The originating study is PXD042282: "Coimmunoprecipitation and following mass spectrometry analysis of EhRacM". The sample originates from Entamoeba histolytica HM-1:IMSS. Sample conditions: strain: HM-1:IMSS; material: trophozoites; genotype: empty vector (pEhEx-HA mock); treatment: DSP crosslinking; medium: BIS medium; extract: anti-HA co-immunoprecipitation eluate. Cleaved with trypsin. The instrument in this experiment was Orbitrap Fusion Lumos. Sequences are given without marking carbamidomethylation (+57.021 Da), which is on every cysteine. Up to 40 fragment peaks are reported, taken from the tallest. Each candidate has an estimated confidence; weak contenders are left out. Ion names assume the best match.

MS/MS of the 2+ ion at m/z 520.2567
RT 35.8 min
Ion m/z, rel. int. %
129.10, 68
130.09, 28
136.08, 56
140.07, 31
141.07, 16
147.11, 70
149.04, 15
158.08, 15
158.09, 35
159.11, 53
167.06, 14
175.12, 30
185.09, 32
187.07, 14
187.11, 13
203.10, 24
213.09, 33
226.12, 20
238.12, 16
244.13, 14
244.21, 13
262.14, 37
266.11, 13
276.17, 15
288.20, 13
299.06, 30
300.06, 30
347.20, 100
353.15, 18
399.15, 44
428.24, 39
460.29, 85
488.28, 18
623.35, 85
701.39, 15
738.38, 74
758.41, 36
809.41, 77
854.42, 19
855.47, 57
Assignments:
y3: 347.20
y5: 623.35
y4: 460.29
y7: 809.41
y6: 738.38
immonium Y: 136.08
b4-H2O: 399.15
y1-NH3: 158.09
b2-H2O: 213.09
y1: 175.12
a2: 203.10
y2: 276.17
internal-AD: 187.07
Call: ETADYIATR
Match probability: 0.99
Calculated mass: 1038.4982 Da | Precursor error: +0.6 ppm | Cleavages seen: 7 of 8 | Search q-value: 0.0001 | Protein match: Vacuolar protein sorting 35, putative (EHI_041950, C4M4G0) | Residues: 728-736
Apparently also in the isolation window: NAPGNVAEIR, 2+, precursor 520.78. Ions: y2 288.20, y4 488.28, y6 701.39, y7 758.41, y8 855.47